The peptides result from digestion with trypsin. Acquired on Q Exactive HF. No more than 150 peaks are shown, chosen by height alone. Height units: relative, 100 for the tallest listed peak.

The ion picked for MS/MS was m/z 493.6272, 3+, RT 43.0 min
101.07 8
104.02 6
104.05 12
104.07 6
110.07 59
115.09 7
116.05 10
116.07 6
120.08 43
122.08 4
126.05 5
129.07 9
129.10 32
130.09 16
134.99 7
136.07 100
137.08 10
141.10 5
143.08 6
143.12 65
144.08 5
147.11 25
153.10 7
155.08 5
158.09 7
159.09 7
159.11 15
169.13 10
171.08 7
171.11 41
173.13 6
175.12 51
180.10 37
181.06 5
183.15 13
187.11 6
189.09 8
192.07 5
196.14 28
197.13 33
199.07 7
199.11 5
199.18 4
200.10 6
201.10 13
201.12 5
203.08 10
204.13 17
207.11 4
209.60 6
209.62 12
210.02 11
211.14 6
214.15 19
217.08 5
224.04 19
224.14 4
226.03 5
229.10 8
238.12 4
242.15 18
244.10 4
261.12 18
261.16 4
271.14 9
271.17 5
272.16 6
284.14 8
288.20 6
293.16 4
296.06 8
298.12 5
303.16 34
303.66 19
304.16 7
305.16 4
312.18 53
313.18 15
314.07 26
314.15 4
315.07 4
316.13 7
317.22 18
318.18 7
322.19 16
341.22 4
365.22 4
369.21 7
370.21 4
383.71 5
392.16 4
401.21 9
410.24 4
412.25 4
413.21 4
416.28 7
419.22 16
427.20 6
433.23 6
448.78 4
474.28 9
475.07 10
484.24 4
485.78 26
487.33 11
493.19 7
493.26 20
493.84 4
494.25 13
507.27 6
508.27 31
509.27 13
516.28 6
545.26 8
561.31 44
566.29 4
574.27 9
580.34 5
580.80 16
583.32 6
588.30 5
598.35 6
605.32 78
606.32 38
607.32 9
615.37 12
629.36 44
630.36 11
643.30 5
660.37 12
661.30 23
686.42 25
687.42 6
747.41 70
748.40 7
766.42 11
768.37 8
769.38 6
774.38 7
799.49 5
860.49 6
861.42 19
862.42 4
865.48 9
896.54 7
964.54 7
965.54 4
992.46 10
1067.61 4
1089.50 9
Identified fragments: imm. Q 101.07, y_1-H2O 129.10, y_1-NH3 130.09, a_2 143.12, y_1 147.11, b_2-H2O 153.10, y_3++ 159.11, b_2 171.11, y_2-NH3 187.11, y_2 204.13, a_3 214.15, b_3-H2O 224.14, b_3 242.15, y_3 317.22, b_5 412.25, y_4 416.28, y_9++ 448.78, y_5 487.33, b_7-NH3 566.29, b_7 583.32, y_6-NH3 598.35, y_7 686.42, y_7 13C 687.42, y_8 799.49, y_11 1067.61
Proposed sequence: AVAAVNGPIAQAVLGK, low, 50% / AVAAVNGPIAQAVIGK, low, 50%
Measured neutral mass: 1477.860 Da